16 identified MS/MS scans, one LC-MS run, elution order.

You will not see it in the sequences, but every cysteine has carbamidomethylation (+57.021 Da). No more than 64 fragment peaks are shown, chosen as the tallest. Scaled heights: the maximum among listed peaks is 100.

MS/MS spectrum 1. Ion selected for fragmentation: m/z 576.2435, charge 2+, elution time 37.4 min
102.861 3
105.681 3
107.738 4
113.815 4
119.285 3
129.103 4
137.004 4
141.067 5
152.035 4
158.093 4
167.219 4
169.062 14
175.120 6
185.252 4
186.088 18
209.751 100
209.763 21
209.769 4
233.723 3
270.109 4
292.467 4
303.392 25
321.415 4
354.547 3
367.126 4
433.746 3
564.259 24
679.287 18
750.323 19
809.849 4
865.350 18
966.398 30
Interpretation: GQTDADGSMNR (prob. 99%)
PTMs: none
Elemental formula: C42H70N16O20S
Intensity explained: 42%
From protein: LD23856p (FBgn 33734, Q7K4T8)
Residues: 279-289
Order not fixed by the main ion series: G1-Q2, G7-N10
Matched peaks: 966.398 is y9, 564.259 is y5, 750.323 is y7, 186.088 is b2, 865.350 is y8, 679.287 is y6, 169.062 is b2-NH3, 175.120 is y1, 270.109 is b3-NH3, 158.093 is a2

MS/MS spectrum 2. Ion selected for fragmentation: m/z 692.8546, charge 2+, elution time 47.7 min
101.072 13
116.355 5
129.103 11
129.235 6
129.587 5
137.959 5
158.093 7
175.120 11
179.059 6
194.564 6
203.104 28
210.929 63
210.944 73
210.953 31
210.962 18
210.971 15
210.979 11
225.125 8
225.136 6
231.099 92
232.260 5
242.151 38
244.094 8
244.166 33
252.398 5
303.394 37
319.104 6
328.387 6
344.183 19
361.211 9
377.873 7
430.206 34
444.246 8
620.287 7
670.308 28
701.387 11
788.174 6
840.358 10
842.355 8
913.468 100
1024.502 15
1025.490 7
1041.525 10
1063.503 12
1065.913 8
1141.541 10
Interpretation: TEIQPDEKAEPK (prob. 99%)
PTMs: none
Elemental formula: C59H97N15O23
Intensity explained: 44%
From protein: ATP synthase subunit gamma, mitochondrial (ATPsyngamma, O01666)
Residues: 81-92
Order not fixed by the main ion series: T1-E2, P5-D6, E7-K8, A9-E10, P11-K12
Matched peaks: 913.468 is y8, 231.099 is b2, 244.166 is y2, 203.104 is a2, 670.308 is internal PDEKAE, 344.183 is b3, 1024.502 is y9-NH3, 101.072 is imm. Q, 129.103 is y1-H2O, 701.387 is y6, 1041.525 is y9, 1141.541 is b10, 444.246 is y4

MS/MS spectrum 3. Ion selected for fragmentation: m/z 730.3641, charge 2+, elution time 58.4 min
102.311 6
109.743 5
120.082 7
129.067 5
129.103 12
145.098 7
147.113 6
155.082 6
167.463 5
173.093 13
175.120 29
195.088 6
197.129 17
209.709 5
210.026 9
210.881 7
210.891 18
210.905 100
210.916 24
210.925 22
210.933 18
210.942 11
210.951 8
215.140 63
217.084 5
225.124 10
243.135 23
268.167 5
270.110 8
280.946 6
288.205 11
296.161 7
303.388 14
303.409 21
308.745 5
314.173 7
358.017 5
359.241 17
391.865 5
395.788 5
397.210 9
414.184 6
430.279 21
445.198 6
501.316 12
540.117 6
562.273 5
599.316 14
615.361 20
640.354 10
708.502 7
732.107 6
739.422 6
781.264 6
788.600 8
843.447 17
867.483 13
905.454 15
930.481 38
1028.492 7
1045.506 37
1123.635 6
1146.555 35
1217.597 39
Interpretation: EIATDSNNNAAAIR (prob. 99%)
PTMs: none
Elemental formula: C58H98N20O24
Intensity explained: 47%
Order not fixed by the main ion series: E1-I2
Matched peaks: 215.140 is a2, 1217.597 is y12, 930.481 is y9, 1045.506 is y10, 1146.555 is y11, 175.120 is y1, 243.135 is b2, 430.279 is y4, 615.361 is y6, 843.447 is y8, 359.241 is y3, 173.093 is internal AT, 501.316 is y5, 288.205 is y2, 225.124 is b2-H2O, 397.210 is b4-H2O, 296.161 is b3-H2O, 314.173 is b3, 145.098 is internal AT-CO, 155.082 is internal AT-H2O, 217.084 is internal TD

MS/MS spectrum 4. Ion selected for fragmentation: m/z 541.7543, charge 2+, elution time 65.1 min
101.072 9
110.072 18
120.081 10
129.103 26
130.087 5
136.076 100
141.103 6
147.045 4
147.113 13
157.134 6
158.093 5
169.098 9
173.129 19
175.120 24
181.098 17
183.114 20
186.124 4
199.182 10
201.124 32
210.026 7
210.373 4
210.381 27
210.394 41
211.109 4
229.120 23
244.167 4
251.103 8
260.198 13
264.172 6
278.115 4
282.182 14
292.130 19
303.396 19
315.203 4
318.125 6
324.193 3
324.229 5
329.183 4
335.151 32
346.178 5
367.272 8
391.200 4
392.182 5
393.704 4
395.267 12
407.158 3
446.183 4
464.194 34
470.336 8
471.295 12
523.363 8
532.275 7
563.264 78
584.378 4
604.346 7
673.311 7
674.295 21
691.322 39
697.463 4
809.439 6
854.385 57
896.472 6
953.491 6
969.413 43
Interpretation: LDYQVECR (prob. 99%)
PTMs: only the fixed ones
Elemental formula: C45H71N13O16S
Intensity explained: 56%
From protein: ATP synthase subunit b, mitochondrial (ATPsynB, Q94516)
Residues: 187-194
Order not fixed by the main ion series: none
Matched peaks: 136.076 is imm. Y, 563.264 is y4, 854.385 is y6, 969.413 is y7, 691.322 is y5, 464.194 is y3, 335.151 is y2, 201.124 is a2, 175.120 is y1, 229.120 is b2, 674.295 is y5-NH3, 292.130 is internal YQ, 101.072 is imm. Q, 673.311 is y5-H2O, 318.125 is y2-NH3, 158.093 is y1-NH3, 392.182 is b3, 446.183 is y3-H2O, 211.109 is b2-H2O, 391.200 is internal YQV, 407.158 is internal DYQ

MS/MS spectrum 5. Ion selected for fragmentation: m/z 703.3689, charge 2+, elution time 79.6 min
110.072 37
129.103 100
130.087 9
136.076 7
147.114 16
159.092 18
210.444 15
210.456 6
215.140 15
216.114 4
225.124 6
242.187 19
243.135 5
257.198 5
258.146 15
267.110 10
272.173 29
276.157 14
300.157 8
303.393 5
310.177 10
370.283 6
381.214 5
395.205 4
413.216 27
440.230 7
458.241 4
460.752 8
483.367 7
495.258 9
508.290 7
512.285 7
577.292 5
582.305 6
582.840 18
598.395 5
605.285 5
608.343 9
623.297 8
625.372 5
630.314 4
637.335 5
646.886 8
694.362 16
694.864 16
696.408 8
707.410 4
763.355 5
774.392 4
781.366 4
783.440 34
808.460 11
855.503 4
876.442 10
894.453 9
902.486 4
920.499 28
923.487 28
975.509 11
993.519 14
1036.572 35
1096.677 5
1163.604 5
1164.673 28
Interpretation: ELGWHSALVHEK (prob. 99%)
PTMs: none
Elemental formula: C64H96N18O18
Intensity explained: 63%
From protein: Rhythmically expressed gene 2 protein (Reg-2, Q94915)
Residues: 213-224
Order not fixed by the main ion series: E1-L2
Matched peaks: 129.103 is y1-H2O, 110.072 is imm. H, 783.440 is y7, 920.499 is y8, 413.216 is y3, 159.092 is imm. W, 694.864 is prec-H2O++ isotope, 147.114 is y1, 694.362 is prec-H2O++, 258.146 is y2-H2O, 215.140 is a2, 993.519 is b9, 276.157 is y2, 975.509 is b9-H2O, 267.110 is internal HE, 876.442 is b8-H2O, 608.343 is y5-NH3, 495.258 is y4-NH3, 894.453 is b8, 130.087 is y1-NH3, 460.752 is y8++, 696.408 is y6, 300.157 is b3, 623.297 is b5, 512.285 is y4, 225.124 is b2-H2O, 582.305 is y10++, 763.355 is b7-H2O, 1163.604 is y10, 625.372 is y5, 605.285 is b5-H2O, 243.135 is b2, 630.314 is b11++, 395.205 is y3-H2O, 902.486 is y8-H2O, 781.366 is b7
Looks chimeric with: LKKLDTVINAYK (2+), giving 242.187 is b2, 310.177 is y2, 370.283 is b3, 381.214 is y3, 483.367 is b4, 598.395 is b5, 707.410 is y6, 808.460 is y7, 923.487 is y8, 1036.572 is y9, 1096.677 is b10, 1164.673 is y10

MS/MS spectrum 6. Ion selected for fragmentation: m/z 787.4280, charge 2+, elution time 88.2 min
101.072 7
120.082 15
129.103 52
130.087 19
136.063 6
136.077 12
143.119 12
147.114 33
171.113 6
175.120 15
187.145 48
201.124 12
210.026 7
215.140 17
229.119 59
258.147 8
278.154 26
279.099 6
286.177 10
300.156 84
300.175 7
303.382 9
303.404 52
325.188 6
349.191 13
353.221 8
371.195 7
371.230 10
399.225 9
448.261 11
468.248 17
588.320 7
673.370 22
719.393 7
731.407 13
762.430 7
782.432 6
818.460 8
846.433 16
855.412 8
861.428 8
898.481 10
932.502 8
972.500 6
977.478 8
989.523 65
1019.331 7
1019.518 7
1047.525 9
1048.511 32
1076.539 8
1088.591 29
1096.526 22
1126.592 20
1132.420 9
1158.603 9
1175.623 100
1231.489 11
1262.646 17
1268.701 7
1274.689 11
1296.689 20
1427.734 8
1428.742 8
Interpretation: IDAVSVGNVRDVAMK (prob. 99%)
PTMs: none
Elemental formula: C66H116N20O22S
Intensity explained: 63%
From protein: Mitochondrial-processing peptidase subunit beta (UQCR-C1, Q9VFF0)
Residues: 423-437
Order not fixed by the main ion series: I1-D2, R10-D11
Matched peaks: 1175.623 is y11, 300.156 is b3, 989.523 is y9, 229.119 is b2, 129.103 is y1-H2O, 147.114 is y1, 1088.591 is y10, 278.154 is y2, 673.370 is y13++, 1296.689 is b13, 1126.592 is b11, 130.087 is y1-NH3, 468.248 is b5-H2O, 349.191 is y3, 143.119 is internal AV-CO, 201.124 is a2, 448.261 is y4, 1274.689 is y12, 286.177 is internal VSV, 371.230 is a4, 1158.603 is y11-NH3, 399.225 is b4, 258.147 is internal AVS, 1428.742 is b14 isotope, 1427.734 is b14, 818.460 is y7, 932.502 is y8, 1268.701 is a13, 588.320 is y11++, 719.393 is y6, 972.500 is y9-NH3, 171.113 is internal AV

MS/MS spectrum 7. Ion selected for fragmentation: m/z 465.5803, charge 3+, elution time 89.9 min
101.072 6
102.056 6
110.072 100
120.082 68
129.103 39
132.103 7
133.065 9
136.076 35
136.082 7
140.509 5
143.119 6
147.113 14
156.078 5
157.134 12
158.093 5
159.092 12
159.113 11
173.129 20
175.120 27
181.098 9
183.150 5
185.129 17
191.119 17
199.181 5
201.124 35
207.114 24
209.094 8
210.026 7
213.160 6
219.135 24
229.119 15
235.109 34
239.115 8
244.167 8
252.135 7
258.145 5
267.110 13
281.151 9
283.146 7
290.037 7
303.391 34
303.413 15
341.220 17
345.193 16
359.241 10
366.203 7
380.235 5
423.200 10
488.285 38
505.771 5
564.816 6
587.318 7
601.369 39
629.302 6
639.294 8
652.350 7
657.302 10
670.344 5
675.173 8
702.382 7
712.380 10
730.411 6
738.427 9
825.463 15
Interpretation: HEGVFSHIEALR (prob. 99%)
PTMs: none
Elemental formula: C62H95N19O18
Intensity explained: 39%
Order not fixed by the main ion series: H1-E2, G3-V4, A10-L11
Matched peaks: 110.072 is imm. H, 120.082 is imm. F, 601.369 is y5, 488.285 is y4, 175.120 is y1, 825.463 is y7, 267.110 is b2, 359.241 is y3, 657.302 is b6, 423.200 is b4, 738.427 is y6, 239.115 is a2, 639.294 is b6-H2O, 564.816 is y10++, 629.302 is a6, 102.056 is imm. E, 158.093 is y1-NH3

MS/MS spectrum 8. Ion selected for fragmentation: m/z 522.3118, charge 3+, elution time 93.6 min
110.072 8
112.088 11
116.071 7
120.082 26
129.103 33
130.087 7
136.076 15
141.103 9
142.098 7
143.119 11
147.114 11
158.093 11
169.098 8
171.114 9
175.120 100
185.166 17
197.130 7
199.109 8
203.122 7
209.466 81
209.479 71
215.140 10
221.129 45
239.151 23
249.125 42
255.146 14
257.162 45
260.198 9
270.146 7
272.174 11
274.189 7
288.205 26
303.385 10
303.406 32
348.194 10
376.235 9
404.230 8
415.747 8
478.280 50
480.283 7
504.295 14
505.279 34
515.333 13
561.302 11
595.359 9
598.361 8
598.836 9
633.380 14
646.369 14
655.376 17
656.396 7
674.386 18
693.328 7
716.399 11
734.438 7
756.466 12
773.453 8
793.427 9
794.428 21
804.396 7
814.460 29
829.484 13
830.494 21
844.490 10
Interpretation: VRLPERPAFNLPR (prob. 99%)
PTMs: none
Elemental formula: C71H117N23O17
Intensity explained: 27%
Order not fixed by the main ion series: V1-R2, P4-E5, P7-A8, F9-L11
Matched peaks: 175.120 is y1, 814.460 is y7, 120.082 is imm. F, 239.151 is b2-NH3, 830.494 is b7-H2O, 655.376 is y11++, 255.146 is y2-NH3, 646.369 is y5, 158.093 is y1-NH3, 272.174 is y2, 112.088 is imm. R-NH3, 376.235 is b6++, 595.359 is b5, 598.836 is y10++, 734.438 is b6-NH3

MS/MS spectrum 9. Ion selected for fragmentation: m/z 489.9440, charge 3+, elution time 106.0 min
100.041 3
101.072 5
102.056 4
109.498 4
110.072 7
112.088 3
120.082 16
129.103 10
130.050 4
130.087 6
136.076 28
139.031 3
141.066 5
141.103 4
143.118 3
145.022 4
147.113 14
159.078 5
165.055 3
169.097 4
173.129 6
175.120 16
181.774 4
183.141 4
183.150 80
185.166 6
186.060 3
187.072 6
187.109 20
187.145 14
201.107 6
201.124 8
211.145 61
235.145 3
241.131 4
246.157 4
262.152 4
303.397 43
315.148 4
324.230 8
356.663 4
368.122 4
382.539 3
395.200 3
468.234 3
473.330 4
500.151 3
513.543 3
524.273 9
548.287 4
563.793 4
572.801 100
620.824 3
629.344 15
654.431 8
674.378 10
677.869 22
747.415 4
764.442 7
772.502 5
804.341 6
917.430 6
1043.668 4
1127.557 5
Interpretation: LPIPLLENSCRR (prob. 90%)
PTMs: only the fixed ones
Elemental formula: C63H110N20O18S
Intensity explained: 50%
From protein: SD01848p (CPT2, Q8MQY1)
Residues: 77-88
Order not fixed by the main ion series: L5-R11
Matched peaks: 572.801 is y9++, 183.150 is a2, 211.145 is b2, 677.869 is y11++, 175.120 is y1, 629.344 is y10++, 524.273 is y8++, 324.230 is b3, 804.341 is y6-NH3, 917.430 is y7-NH3, 1127.557 is y9-NH3, 102.056 is imm. E, 563.793 is y9-H2O++, 620.824 is y10-NH3++, 112.088 is imm. R-NH3

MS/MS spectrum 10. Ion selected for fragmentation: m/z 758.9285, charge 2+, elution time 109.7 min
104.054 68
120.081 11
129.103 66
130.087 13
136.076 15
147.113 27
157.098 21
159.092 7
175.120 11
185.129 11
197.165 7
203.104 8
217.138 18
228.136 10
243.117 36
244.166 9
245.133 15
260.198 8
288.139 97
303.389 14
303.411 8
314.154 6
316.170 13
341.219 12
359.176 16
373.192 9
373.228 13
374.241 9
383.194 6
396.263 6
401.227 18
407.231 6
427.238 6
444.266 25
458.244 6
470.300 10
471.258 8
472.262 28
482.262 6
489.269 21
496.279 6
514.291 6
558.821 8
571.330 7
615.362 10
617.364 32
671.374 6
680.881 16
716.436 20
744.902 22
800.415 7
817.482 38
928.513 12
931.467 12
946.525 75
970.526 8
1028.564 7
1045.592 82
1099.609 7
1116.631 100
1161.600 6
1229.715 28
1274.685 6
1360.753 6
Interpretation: GVMLAVETVKDNLK (prob. 99%)
PTMs: none
Elemental formula: C66H117N17O21S
Intensity explained: 76%
From protein: Heat shock protein 60A (Hsp60A, O02649)
Residues: 139-152
Order not fixed by the main ion series: G1-V2
Matched peaks: 1116.631 is y10, 288.139 is b3, 1045.592 is y9, 946.525 is y8, 104.054 is imm. M, 129.103 is a2, 817.482 is y7, 617.364 is y5, 472.262 is b5, 1229.715 is y11, 147.113 is y1, 444.266 is a5, 489.269 is y4, 157.098 is b2, 716.436 is y6, 217.138 is internal ML-CO, 401.227 is b4, 680.881 is y12++, 245.133 is internal ML, 130.087 is y1-NH3, 373.228 is a4, 316.170 is internal MLA, 928.513 is y8-H2O, 185.129 is internal LA, 228.136 is internal NL, 615.362 is y11++, 374.241 is y3, 558.821 is y10++, 260.198 is y2, 471.258 is y4-H2O, 1099.609 is y10-NH3, 571.330 is b6, 1360.753 is y12, 514.291 is y9-H2O++

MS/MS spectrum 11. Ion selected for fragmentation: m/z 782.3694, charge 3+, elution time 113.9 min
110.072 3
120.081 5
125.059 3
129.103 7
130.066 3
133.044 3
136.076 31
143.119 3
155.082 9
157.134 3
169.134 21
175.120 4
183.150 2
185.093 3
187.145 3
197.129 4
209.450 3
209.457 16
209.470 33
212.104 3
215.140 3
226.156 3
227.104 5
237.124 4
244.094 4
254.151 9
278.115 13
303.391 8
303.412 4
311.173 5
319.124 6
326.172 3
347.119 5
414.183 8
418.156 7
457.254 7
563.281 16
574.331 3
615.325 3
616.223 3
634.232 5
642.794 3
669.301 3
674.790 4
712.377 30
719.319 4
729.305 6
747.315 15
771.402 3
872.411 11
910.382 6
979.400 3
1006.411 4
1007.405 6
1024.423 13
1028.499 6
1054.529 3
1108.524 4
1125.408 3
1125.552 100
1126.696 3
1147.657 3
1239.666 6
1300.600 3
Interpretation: CWASEIYNPVPGVCPSAPANR (prob. 99%)
PTMs: only the fixed ones
Elemental formula: C102H153N29O31S2
Intensity explained: 70%
Order not fixed by the main ion series: C1-W2, S4-E5, P9-V10, G12-V13, S16-A17, P18-N20
Matched peaks: 1125.552 is y11, 136.076 is imm. Y, 712.377 is y7, 169.134 is internal PV-CO, 563.281 is y11++, 747.315 is b6, 278.115 is internal YN, 1024.423 is b8, 872.411 is y8, 155.082 is internal PG, 254.151 is internal VPG, 414.183 is internal PGVC, 418.156 is b3, 457.254 is y4, 1007.405 is b8-NH3, 319.124 is a2, 910.382 is b7, 1028.499 is y10, 729.305 is b6-H2O, 347.119 is b2, 634.232 is b5, 311.173 is internal NPV, 719.319 is a6, 1108.524 is y11-NH3, 197.129 is internal PV, 1006.411 is b8-H2O, 175.120 is y1, 212.104 is internal NP, 133.044 is a1, 616.223 is b5-H2O, 185.093 is internal PS, 615.325 is y6

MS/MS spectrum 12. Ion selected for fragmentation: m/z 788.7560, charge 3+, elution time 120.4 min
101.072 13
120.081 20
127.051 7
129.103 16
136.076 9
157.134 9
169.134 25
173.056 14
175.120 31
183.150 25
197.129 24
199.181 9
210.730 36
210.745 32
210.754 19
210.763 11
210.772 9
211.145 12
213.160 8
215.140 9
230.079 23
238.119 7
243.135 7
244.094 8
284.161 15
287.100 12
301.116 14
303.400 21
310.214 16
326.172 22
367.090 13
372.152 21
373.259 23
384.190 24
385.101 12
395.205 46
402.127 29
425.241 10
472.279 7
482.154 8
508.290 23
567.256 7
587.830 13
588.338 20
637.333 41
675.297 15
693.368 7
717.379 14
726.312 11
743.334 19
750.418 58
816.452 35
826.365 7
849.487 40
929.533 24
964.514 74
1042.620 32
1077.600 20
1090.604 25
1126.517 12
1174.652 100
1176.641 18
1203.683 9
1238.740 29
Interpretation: ENVNQSAPSAQPVLIVEVENVK (prob. 90%)
PTMs: none
Elemental formula: C102H170N28O36
Intensity explained: 18%
From protein: Lon protease homolog, mitochondrial (Lon, Q7KUT2)
Residues: 299-320
Order not fixed by the main ion series: E1-N2, V3-A7, P8-Q11, P12-V13, V18-K22
Matched peaks: 816.452 is y7, 1042.620 is y9, 1238.740 is y11, 929.533 is y8, 588.338 is y5, 743.334 is b7, 129.103 is y1-H2O, 717.379 is y6, 101.072 is imm. Q, 1126.517 is b11, 726.312 is b7-NH3, 244.094 is b2, 567.256 is b5-H2O

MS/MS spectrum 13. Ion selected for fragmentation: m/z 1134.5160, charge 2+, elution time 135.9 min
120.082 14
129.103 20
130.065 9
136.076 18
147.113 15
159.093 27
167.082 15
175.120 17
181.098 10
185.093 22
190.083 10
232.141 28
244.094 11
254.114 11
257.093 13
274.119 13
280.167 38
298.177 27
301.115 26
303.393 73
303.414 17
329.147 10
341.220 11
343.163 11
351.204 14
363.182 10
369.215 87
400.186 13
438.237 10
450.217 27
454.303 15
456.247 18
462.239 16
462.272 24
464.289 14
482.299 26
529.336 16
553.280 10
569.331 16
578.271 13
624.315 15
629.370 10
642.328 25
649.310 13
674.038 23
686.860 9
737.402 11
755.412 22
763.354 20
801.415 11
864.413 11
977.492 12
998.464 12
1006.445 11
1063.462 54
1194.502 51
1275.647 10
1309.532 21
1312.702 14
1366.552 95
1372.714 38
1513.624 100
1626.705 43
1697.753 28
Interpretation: WSPSLAIFGDMGNENAQSMGR (prob. 99%)
PTMs: none
Elemental formula: C96H146N28O32S2
Intensity explained: 64%
From protein: Purple acid phosphatase (Dmel\CG1637, Q9VZ58)
Residues: 139-159
Order not fixed by the main ion series: W1-S2, P3-L5, N13-E14
Matched peaks: 1513.624 is y14, 1366.552 is y13, 369.215 is internal PSLA, 1063.462 is y10, 1194.502 is y11, 1626.705 is y15, 280.167 is internal PSL-H2O, 1697.753 is y16, 232.141 is y2, 159.093 is imm. W, 298.177 is internal PSL, 450.217 is y4, 301.115 is internal GNE, 482.299 is internal PSLAI, 642.328 is b6, 185.093 is internal SP, 755.412 is b7, 1309.532 is y12, 763.354 is y7, 175.120 is y1, 624.315 is b6-H2O, 167.082 is internal SP-H2O, 120.082 is imm. F, 649.310 is y6, 578.271 is y5, 274.119 is b2, 244.094 is internal NE, 1006.445 is y9, 737.402 is b7-H2O, 629.370 is internal PSLAIF, 553.280 is b5-H2O, 363.182 is y3

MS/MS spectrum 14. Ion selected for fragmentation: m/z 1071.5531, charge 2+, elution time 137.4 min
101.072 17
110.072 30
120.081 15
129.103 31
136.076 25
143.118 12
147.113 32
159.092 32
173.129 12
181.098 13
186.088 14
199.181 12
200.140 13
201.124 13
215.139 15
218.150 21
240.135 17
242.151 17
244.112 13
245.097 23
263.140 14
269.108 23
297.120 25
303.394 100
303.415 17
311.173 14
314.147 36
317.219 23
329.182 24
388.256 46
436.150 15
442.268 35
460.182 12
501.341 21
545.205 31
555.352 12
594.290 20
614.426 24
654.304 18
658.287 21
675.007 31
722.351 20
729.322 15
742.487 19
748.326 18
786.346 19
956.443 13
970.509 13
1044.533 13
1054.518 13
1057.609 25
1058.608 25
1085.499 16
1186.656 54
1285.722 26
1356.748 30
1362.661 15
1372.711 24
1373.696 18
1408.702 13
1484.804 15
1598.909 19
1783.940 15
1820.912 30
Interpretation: M(+15.99)PNGELQAVEWEGALIAVAK (prob. 99%)
PTMs: oxidation on M1
Elemental formula: C95H152N24O30S
Intensity explained: 48%
Order not fixed by the main ion series: M1-P2, G4-E5, W11-E12, G13-A14
Matched peaks: 1186.656 is y11, 388.256 is y4, 159.092 is imm. W, 147.113 is y1, 129.103 is y1-H2O, 545.205 is b5, 1356.748 is y13, 1285.722 is y12, 1058.608 is y10 isotope, 1057.609 is y10, 614.426 is y6, 245.097 is b2, 317.219 is y3, 501.341 is y5, 658.287 is b6, 218.150 is y2, 722.351 is b7-CH4SO, 594.290 is b6-CH4SO, 786.346 is b7, 742.487 is y8, 101.072 is imm. Q, 242.151 is internal GAL, 1085.499 is b10, 1484.804 is y14, 1783.940 is y17, 200.140 is y2-H2O, 956.443 is b9, 181.098 is b2-CH4SO, 201.124 is y2-NH3

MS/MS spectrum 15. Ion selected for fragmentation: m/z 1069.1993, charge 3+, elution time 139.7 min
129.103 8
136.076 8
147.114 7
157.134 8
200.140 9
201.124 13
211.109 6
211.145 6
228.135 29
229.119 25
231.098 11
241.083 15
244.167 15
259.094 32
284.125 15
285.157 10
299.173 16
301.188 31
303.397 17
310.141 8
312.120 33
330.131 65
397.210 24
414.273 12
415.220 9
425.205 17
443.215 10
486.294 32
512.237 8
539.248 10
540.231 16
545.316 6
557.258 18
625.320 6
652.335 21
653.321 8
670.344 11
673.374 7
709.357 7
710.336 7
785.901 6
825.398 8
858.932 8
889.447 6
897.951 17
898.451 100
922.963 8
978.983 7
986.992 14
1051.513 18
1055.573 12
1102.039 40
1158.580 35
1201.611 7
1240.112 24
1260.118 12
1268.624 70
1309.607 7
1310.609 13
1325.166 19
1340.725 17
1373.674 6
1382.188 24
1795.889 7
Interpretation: EEAINLGYLTEQQFNDWVRPEQMLGPK (prob. 99%)
PTMs: none
Elemental formula: C143H217N37O45S
Intensity explained: 68%
From protein: fumarate hydratase (Fum1, Q8SXM1)
Residues: 469-495
Order not fixed by the main ion series: F14-D16, W17-V18, R19-E21
Matched peaks: 1268.624 is y21++, 330.131 is b3, 1102.039 is y18++, 1158.580 is y19++, 312.120 is b3-H2O, 259.094 is b2, 301.188 is y3, 228.135 is internal IN, 1382.188 is y23++, 1240.112 is y20++, 652.335 is b6-H2O, 1325.166 is y22++, 1051.513 is y17++, 557.258 is b5, 425.205 is b4-H2O, 1340.725 is y11, 299.173 is internal AIN, 540.231 is b5-NH3, 241.083 is b2-H2O, 244.167 is y2, 986.992 is y16++, 1055.573 is y9, 1260.118 is y21-NH3++, 414.273 is y4, 670.344 is b6, 231.098 is a2, 539.248 is b5-H2O, 443.215 is b4, 285.157 is internal NLG, 415.220 is a4, 200.140 is internal IN-CO, 136.076 is imm. Y, 922.963 is y15++, 653.321 is b6-NH3, 129.103 is y1-H2O, 858.932 is y14++, 673.374 is y6, 147.114 is y1, 709.357 is b7-H2O, 710.336 is b7-NH3, 1373.674 is y23-NH3++, 545.316 is y5

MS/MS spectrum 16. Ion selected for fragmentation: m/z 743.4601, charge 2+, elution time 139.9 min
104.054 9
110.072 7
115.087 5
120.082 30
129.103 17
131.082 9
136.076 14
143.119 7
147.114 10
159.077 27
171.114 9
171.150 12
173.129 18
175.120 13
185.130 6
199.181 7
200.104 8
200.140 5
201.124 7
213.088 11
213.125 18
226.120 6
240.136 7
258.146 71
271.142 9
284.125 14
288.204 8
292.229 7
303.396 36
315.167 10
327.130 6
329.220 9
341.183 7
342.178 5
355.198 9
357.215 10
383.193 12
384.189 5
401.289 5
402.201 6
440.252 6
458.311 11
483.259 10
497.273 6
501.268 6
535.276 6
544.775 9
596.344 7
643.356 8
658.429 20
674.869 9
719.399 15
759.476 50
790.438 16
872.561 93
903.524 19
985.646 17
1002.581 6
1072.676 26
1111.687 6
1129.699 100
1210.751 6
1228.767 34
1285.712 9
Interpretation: SAVVGSIITSLGILR (prob. 99%)
PTMs: none
Elemental formula: C66H120N18O20
Intensity explained: 59%
From protein: GH07286p (Dmel\CG13850, Q9VD14)
Residues: 278-292
Order not fixed by the main ion series: S1-A2, S10-L11
Matched peaks: 1129.699 is y11, 872.561 is y8, 258.146 is b3, 759.476 is y7, 1228.767 is y12, 159.077 is b2, 1072.676 is y10, 658.429 is y6, 173.129 is internal SI-CO, 985.646 is y9, 175.120 is y1, 458.311 is y4, 483.259 is b6-H2O, 357.215 is b4, 171.114 is internal AV, 131.082 is a2, 329.220 is a4, 288.204 is y2, 596.344 is b7-H2O, 201.124 is internal SI, 143.119 is internal AV-CO, 240.136 is b3-H2O, 1111.687 is y11-H2O, 501.268 is b6, 1210.751 is y12-H2O, 401.289 is y3

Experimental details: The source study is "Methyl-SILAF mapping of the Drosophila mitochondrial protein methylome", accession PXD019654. The biological material was derived from Drosophila melanogaster. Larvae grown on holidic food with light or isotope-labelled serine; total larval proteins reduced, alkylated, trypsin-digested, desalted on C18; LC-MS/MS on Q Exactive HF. Digestion protease: trypsin. The fragmentation method was HCD.